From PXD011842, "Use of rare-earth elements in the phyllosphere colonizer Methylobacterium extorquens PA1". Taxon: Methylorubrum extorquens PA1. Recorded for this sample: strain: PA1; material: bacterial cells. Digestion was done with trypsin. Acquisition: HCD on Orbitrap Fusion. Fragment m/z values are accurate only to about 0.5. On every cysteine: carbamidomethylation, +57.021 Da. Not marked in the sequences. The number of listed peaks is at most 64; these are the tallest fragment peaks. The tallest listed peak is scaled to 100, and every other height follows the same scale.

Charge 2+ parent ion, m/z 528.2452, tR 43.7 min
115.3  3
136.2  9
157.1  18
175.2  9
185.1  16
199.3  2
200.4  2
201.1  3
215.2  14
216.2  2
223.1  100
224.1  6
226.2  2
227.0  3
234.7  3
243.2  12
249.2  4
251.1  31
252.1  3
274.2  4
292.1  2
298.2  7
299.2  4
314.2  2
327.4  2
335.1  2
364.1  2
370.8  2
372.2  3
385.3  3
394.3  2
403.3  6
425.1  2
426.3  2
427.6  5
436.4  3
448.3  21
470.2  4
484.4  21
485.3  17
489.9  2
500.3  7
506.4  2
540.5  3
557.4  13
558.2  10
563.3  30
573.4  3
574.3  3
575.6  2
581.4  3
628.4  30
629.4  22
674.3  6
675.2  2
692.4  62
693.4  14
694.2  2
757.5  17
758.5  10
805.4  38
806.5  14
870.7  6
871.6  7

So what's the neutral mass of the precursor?
1054.476 Da, obtained as 2 × (m/z − 1.00728).

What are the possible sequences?
#1 SYIEDCLR	near certain, 99%

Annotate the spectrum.
175.2,y1
448.3,y3
563.3,y4
692.4,y5
805.4,y6
251.1,b2
157.1,y1-H2O
674.3,y5-H2O
223.1,a2
136.2,immonium Y
675.2,y5-H2O+i
693.4,y5+i
806.5,y6+i